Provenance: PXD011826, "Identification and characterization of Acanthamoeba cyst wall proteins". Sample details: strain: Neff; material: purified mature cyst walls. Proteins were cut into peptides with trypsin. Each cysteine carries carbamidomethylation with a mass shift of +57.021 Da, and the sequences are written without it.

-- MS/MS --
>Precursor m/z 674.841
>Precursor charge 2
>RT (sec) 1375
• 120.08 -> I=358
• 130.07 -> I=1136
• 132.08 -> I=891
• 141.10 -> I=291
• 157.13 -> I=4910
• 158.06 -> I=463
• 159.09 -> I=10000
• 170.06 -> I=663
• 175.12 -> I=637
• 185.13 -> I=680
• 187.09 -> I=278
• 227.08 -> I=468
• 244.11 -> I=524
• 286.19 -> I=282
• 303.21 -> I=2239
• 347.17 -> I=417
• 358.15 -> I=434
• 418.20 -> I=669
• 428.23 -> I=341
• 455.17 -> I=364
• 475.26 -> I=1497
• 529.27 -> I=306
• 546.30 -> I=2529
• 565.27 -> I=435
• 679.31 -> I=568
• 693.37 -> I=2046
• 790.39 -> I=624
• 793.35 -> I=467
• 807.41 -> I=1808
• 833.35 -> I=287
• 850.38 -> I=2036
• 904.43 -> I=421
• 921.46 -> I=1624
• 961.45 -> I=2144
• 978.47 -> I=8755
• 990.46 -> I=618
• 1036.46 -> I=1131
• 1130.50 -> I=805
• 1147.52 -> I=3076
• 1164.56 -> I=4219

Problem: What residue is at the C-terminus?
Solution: Residue: lysine (K).

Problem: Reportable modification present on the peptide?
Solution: No reportable modification.

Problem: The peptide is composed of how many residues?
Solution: It contains 12 residues.

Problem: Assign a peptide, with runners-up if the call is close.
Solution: AIWGNNFAGDRK
Confidence: 99%
Next best: none

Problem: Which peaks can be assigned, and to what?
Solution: immonium F at 120.08; a2 at 157.13; immonium W at 159.09; b2 at 185.13; internal-WG at 244.11; y2-NH3 at 286.19; y2 at 303.21; internal-WGN at 358.15; b4 at 428.23; y4 at 475.26; y5-NH3 at 529.27; y5 at 546.30; y6 at 693.37; y7-NH3 at 790.39; y7 at 807.41; y8-NH3 at 904.43; y8 at 921.46; y9-NH3 at 961.45; y9 at 978.47; y10-NH3 at 1147.52; y10 at 1164.56

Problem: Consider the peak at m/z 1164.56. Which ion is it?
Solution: At m/z 1164.56 the ion is y10, which denotes the last 10 residues (WGNNFAGDRK), charge 1+.